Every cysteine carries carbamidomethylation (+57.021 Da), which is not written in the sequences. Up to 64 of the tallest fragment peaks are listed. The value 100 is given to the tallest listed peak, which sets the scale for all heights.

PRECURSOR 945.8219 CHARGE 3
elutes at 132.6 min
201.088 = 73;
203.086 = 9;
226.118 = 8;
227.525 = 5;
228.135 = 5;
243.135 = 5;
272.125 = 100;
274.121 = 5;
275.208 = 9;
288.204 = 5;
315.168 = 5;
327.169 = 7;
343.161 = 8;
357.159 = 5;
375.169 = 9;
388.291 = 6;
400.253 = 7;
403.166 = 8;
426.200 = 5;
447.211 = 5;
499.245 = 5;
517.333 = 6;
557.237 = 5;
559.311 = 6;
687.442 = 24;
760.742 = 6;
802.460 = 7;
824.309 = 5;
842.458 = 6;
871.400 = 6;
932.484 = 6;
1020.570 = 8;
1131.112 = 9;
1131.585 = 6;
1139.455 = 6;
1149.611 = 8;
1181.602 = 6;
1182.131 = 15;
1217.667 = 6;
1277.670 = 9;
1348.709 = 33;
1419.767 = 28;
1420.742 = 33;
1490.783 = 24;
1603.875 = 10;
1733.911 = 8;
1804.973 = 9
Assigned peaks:
mz,ion
272.125,b3
201.088,b2
1348.709,y12
1419.767,y13
687.442,y6
1490.783,y14
1603.875,y15
203.086,internal AM
375.169,a4
1131.112,y22^2+
275.208,y2
1277.670,y11
1149.611,y10
403.166,b4
1020.570,y9
802.460,y7
1131.585,y10-H2O
517.333,y4
388.291,y3
557.237,b6-H2O
315.168,internal ATAA
243.135,internal EL
274.121,internal AMA
Possible sequences:
#1 AEAMATAATTLAELAAAQEAFDGIELKK (confident)
Modified residues: none
Formula: C123H203N31O43S
Precursor mass error: +2.4 ppm
Matched intensity: 69%
Bond coverage: 16 of 27
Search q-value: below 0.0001
From protein: Type-4 uracil-DNA glycosylase (Pden_0438, A1AZ58)
Observed mass: 2834.444 Da

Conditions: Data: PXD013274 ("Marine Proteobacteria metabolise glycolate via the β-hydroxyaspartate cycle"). Sample from Paracoccus denitrificans PD1222. Experimental condition: strain: PD1222; material: cells; time: mid-exponential phase; extract: SDS lysate, tryptic peptides (SP3). Enzymatic digestion was performed using trypsin. The instrument in this experiment was Q Exactive.